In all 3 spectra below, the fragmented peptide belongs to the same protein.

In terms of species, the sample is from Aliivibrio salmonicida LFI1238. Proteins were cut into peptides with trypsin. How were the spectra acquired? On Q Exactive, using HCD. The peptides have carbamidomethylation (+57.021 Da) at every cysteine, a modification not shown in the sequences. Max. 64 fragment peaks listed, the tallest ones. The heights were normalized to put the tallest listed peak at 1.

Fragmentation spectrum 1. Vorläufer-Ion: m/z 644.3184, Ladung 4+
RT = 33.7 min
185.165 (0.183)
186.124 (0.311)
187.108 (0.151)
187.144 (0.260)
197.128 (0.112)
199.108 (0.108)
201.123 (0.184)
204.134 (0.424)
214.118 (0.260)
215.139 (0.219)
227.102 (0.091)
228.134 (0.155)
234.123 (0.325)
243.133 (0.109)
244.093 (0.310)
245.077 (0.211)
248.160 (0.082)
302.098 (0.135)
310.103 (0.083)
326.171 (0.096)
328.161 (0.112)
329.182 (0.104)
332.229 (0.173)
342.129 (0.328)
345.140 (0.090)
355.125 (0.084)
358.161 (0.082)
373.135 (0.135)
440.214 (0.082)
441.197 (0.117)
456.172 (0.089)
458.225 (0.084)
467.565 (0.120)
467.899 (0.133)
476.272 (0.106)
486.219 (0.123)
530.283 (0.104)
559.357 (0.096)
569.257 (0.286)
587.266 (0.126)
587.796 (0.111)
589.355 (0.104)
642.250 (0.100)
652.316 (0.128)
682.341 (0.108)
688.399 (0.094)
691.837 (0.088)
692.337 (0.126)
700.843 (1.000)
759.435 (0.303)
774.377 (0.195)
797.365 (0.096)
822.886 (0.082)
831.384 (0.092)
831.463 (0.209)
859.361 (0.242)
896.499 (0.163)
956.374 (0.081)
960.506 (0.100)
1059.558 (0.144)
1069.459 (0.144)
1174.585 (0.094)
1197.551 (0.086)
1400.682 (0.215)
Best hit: AGDELTINVNFPEDYHAENLKGK
Confidence: almost certain, 99%
Assigned peaks: 700.843 is y12^2; 204.134 is y2; 342.129 is internal PED; 186.124 is y2-18; 244.093 is b3; 759.435 is y7; 569.257 is b6-18; 214.118 is internal NV; 187.144 is internal LT-28; 215.139 is internal LT; 245.077 is internal DE; 774.377 is y13^2; 332.229 is y3; 896.499 is y8; 228.134 is internal IN; 187.108 is y2-17; 1059.558 is y9; 373.135 is b4; 302.098 is internal GDE; 467.899 is y12^3 13C; 652.316 is y11^2; 587.266 is b6; 692.337 is y12-17^2; 486.219 is b5; 467.565 is y12^3; 328.161 is internal NVN; 197.128 is internal LT-18; 587.796 is y10^2; 243.133 is internal EL; 199.108 is internal PE-28; 682.341 is b7-18; 329.182 is internal TIN; 530.283 is y9^2; 642.250 is internal PEDYH; 559.357 is y5; 797.365 is b8-17; 688.399 is y6; 227.102 is internal PE; 345.140 is a4; 691.837 is y12-18^2; 458.225 is a5; 355.125 is b4-18; 822.886 is y14-17^2; 358.161 is internal DEL

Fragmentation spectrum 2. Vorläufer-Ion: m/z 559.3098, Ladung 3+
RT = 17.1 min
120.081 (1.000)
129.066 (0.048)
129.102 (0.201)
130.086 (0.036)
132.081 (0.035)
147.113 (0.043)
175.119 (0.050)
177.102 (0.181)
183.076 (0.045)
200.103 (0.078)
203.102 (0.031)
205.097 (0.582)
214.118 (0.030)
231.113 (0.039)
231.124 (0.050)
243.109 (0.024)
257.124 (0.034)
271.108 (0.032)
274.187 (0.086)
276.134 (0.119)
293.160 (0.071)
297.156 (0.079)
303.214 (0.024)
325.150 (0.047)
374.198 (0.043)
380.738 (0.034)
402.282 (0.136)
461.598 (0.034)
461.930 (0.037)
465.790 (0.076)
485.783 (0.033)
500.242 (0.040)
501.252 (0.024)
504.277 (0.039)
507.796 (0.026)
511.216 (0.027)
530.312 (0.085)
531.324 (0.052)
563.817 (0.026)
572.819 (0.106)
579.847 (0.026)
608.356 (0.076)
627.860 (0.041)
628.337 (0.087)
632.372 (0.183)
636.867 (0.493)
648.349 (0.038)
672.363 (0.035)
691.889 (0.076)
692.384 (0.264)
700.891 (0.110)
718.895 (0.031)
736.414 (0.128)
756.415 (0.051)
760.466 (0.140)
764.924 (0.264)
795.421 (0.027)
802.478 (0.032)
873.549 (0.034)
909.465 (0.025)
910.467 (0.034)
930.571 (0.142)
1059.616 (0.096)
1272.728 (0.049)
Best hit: FGAQGGVEGLKTEVRK
Confidence: almost certain, 99%
Assigned peaks: 120.081 is F immonium; 205.097 is b2; 636.867 is y12^2; 764.924 is y15^2; 692.384 is y13-17^2; 129.102 is y1-18; 632.372 is y5; 177.102 is a2; 930.571 is y8; 760.466 is y6; 402.282 is y3; 736.414 is y14^2; 276.134 is b3; 700.891 is y13^2; 1059.616 is y9; 530.312 is y9^2; 200.103 is internal AQ; 691.889 is y13-18^2; 608.356 is y11^2; 465.790 is y8^2; 531.324 is y4; 1272.728 is y12; 129.066 is internal GA; 147.113 is y1; 627.860 is y12-18^2; 130.086 is y1-17; 873.549 is y7; 257.124 is internal GAQ; 380.738 is y6^2; 214.118 is internal GGV; 579.847 is y10^2; 303.214 is y2; 243.109 is internal QGG

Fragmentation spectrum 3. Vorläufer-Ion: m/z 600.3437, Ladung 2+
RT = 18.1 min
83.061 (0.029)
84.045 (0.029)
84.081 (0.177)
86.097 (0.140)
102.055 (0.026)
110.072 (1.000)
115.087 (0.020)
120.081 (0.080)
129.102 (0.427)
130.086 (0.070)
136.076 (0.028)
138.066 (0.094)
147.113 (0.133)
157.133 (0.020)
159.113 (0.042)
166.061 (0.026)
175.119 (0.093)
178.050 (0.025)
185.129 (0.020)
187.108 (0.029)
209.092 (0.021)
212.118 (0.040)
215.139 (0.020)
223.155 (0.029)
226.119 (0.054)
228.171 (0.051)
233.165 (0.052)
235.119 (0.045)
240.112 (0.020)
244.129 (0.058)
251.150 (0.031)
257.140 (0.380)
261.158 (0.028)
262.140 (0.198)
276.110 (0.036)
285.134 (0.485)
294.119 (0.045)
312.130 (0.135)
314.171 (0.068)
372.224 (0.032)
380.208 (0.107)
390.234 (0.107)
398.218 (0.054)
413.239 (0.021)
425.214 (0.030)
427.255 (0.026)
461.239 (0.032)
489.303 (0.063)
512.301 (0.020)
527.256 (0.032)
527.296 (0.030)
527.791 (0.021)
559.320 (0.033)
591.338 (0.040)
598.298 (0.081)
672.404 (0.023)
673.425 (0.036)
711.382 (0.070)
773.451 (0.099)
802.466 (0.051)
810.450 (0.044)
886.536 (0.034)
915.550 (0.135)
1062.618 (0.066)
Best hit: HFIEAIVKDK
Confidence: almost certain, 99%
Assigned peaks: 110.072 is H immonium; 285.134 is b2; 129.102 is y1-18; 257.140 is a2; 262.140 is y2; 84.081 is K-17 immonium; 86.097 is L/I immonium; 915.550 is y8; 147.113 is y1; 390.234 is y3; 380.208 is b3-18; 598.298 is b5; 120.081 is F immonium; 130.086 is y1-17; 711.382 is b6; 314.171 is internal IEA; 1062.618 is y9; 489.303 is y4; 244.129 is y2-18; 398.218 is b3; 233.165 is internal FI-28; 802.466 is y7; 228.171 is internal VK; 810.450 is b7; 591.338 is precursor-18^2; 673.425 is y6; 372.224 is y3-18; 461.239 is internal FIEA; 527.256 is b4; 84.045 is E-18 immonium; 261.158 is internal FI; 427.255 is internal IEAI; 102.055 is E immonium; 413.239 is internal EAIV; 157.133 is internal AI-28; 185.129 is internal AI
Likely also present: SSHITIVVADR/2 at m/z 599.33, with 175.119 is y1; 312.130 is b3; 425.214 is b4; 559.320 is y5; 672.404 is y6; 773.451 is y7; 886.536 is y8

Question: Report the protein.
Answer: Trigger factor (tig, B6EHK2).

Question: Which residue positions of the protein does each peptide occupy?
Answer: HFIEAIVKDK (74-83), AGDELTINVNFPEDYHAENLKGK (207-229), FGAQGGVEGLKTEVRK (256-271).

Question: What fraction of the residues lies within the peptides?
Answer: 49 of 432 residues; coverage 11%.